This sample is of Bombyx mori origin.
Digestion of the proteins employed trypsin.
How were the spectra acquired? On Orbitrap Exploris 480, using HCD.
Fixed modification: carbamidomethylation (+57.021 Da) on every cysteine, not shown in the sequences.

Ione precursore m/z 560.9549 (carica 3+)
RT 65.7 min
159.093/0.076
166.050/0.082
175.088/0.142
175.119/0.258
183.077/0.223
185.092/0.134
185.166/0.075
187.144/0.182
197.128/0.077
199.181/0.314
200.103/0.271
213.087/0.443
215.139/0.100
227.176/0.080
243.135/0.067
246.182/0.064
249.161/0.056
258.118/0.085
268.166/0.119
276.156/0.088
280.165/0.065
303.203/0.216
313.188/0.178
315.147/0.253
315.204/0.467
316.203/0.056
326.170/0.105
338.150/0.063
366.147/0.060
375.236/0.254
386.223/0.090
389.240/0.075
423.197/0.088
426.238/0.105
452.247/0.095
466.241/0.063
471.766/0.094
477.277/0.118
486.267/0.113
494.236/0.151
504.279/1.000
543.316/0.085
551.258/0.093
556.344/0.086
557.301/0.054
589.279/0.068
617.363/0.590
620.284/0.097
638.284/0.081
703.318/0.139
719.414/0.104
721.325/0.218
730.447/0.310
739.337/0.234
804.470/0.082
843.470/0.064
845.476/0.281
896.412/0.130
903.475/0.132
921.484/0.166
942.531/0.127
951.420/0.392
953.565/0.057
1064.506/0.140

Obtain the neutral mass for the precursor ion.
Mass (neutral) 1679.843 Da, computed as (m/z − 1.00728) × 3.

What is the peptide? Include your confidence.
VGEHAGSTPDLIETVR
Match confidence: confident

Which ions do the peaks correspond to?
y4	504.279
y5	617.363
PD internal	213.087
b10	951.420
LI-CO internal	199.181
y6	730.447
y7	845.476
y1	175.119
y3	375.236
b8	739.337
b8-H2O	721.325
b5	494.236
b11	1064.506
PD-CO internal	185.092
y8	942.531
y4-H2O	486.267
PDL internal	326.170
IE-CO internal	215.139
b7-H2O	620.284
y8^2	471.766
b6	551.258
b4	423.197
b7	638.284
LI internal	227.176
IE internal	243.135
a5	466.241

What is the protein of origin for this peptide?
Ubiquitin thioesterase (A0A8R1WIY5), residues 144 to 159.